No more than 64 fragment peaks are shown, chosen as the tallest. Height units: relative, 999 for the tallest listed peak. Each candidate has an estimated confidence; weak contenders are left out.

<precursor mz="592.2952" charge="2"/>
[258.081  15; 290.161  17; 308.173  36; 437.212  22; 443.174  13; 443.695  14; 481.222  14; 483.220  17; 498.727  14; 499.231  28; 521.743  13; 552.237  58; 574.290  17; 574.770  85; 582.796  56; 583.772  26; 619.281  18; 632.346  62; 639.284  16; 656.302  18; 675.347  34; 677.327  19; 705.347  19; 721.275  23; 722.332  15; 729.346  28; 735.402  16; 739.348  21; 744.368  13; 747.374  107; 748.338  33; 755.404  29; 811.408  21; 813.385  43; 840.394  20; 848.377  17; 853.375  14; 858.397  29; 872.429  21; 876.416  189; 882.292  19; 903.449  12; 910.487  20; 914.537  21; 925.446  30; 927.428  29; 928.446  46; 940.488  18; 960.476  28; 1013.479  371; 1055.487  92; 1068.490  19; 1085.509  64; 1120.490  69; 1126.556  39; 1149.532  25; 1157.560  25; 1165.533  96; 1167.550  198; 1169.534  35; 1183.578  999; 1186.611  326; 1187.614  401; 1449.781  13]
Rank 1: GIHEDSQNRK
How sure: 99%
Next best: none found
Mods: none
Monoisotopic mass: 1182.5741 Da
Matched intensity: 47%
Bonds covered: 6 of 9
Protein: Heat shock protein HSP 90-alpha (Hsp90aa1, P07901)
Protein positions: 449-458
Protein's organism: Mus musculus
Order not shown by the fragments: Q7-K10
Annotated peaks: 632.346 (y5), 747.374 (y6), 876.416 (y7), 1013.479 (y8), 1126.556 (y9), 308.173 (b3), 437.212 (b4), 552.237 (b5), 639.284 (b6), 858.397 (y7-H2O), 498.727 (y8-NH3²⁺), 290.161 (b3-H2O), 583.772 (parent-NH3²⁺), 1183.578 (parent)

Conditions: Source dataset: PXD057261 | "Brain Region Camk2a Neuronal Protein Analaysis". Sample: Mus musculus. Conditions of this sample: extract: BONCAT-labelled protein enrichment (DBCO beads). Digestion protease: trypsin. Instrument for these spectra: timsTOF Pro.